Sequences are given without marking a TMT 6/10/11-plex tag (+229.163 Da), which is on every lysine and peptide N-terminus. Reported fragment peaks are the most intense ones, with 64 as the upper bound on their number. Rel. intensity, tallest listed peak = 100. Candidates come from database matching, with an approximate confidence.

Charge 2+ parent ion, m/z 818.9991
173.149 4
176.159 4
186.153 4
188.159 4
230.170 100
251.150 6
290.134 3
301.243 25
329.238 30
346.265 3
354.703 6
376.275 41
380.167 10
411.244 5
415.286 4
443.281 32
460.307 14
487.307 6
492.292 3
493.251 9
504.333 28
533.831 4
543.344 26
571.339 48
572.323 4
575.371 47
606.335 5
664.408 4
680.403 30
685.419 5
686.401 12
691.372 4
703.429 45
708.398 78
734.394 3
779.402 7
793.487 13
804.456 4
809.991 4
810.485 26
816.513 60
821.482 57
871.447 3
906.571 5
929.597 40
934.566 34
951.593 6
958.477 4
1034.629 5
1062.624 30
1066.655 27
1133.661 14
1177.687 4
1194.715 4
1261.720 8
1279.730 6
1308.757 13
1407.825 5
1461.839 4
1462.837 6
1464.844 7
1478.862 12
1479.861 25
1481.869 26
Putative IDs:
1) VNQHLLQAQK: confident
Chemical formula: C67[13C]8H127N19[15N]2O19
Calculated monoisotopic mass: 1635.9826 Da
Precursor mass error: +0.6 ppm
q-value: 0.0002
Residues whose order the peaks leave open: none
Labelled peaks:
intact tag	230.170
b4	708.398
y5	816.513
b5	821.482
b3	571.339
y3	575.371
y4	703.429
y1	376.275
y6	929.597
b6	934.566
b2	443.281
b1	329.238
a4	680.403
b7	1062.624
y2	504.333
y7	1066.655
precursor-NH3^2	810.485
a3	543.344
a1	301.243
b8	1133.661
y9	1308.757
a5	793.487
y4-NH3	686.401
internal NQH	380.167
internal NQHL	493.251
b9	1261.720
y2-NH3	487.307
internal HL	251.150
y4-H2O	685.419
a6	906.571
a7	1034.629
b5^2	411.244
y8	1194.715
precursor-H2O^2	809.991
a2	415.286
y8-NH3	1177.687
b4-NH3	691.372
y7^2	533.831
b5-NH3	804.456
internal QHLL	492.292

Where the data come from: Derived from Drosophila melanogaster. Conditions of this sample: run type: fraction series; strain: w1118; material: thorax (skeletal muscle), male; mixed conditions: age 1 week and 8 weeks; fraction: 1. Digestion enzyme: trypsin. These are HCD spectra acquired on Orbitrap Fusion.